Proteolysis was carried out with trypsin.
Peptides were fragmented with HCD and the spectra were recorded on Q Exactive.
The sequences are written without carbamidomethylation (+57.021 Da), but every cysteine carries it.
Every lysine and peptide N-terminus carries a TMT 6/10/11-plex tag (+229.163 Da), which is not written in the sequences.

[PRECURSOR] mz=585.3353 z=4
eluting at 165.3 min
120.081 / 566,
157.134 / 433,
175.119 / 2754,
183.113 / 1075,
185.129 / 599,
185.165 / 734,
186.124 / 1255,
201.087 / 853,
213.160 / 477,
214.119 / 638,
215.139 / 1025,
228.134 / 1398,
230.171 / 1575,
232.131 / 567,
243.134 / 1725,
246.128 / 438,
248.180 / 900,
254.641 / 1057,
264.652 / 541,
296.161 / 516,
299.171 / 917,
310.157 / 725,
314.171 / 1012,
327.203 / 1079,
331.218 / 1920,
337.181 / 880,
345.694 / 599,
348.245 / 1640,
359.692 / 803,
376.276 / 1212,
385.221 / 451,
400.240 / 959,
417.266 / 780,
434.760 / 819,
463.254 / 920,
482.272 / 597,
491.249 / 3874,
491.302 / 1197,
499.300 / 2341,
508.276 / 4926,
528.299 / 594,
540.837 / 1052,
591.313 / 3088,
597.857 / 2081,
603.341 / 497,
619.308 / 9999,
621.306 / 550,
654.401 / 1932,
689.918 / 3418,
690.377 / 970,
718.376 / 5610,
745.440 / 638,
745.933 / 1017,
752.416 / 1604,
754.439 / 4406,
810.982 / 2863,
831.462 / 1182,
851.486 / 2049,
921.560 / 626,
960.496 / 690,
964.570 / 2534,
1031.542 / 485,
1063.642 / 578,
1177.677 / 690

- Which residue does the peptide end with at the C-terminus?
  Arginine, R.

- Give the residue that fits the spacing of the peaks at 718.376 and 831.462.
  The observed gap, 113.086, agrees with the residue mass of leucine or isoleucine (L/I), 113.084.

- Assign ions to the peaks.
  y1 +R: 175.12
y4 +PNI: 499.30
y7++ +VNR: 434.76
y8++ +L: 491.30
y9++ +V: 540.84
y10++ +N: 597.86
y11++ +L: 654.40
y12++ +A: 689.92
y13++ +E: 754.44
y14++ +L: 810.98
b1 +T: 331.22
b2 +C: 491.25
b3 +Q: 619.31
b4 +V: 718.38
b5 +L: 831.46
b6 +E: 960.50
b7 +A: 1031.54
y4-NH3: 482.27
y6-NH3: 752.42
y7-NH3: 851.49
y8-NH3: 964.57
y9-NH3: 1063.64
y10-NH3: 1177.68
y13-H2O++: 745.44
y13-NH3++: 745.93
a2: 463.25
a3: 591.31
a4: 690.38
int AL-CO: 157.13
int AL: 185.13
int VL-CO: 185.17
int NV-CO: 186.12
int EA: 201.09
int VL: 213.16
int NV: 214.12
int LE-CO: 215.14
int QV: 228.13
int LE: 243.13
int LEA-H2O: 296.16
int ALN: 299.17
int LEA: 314.17
int LNV: 327.20
tag ion: 230.17

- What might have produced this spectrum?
  TCQVLEALNVLVNRPNIR
Confidence: 99%
Close rivals: none in contention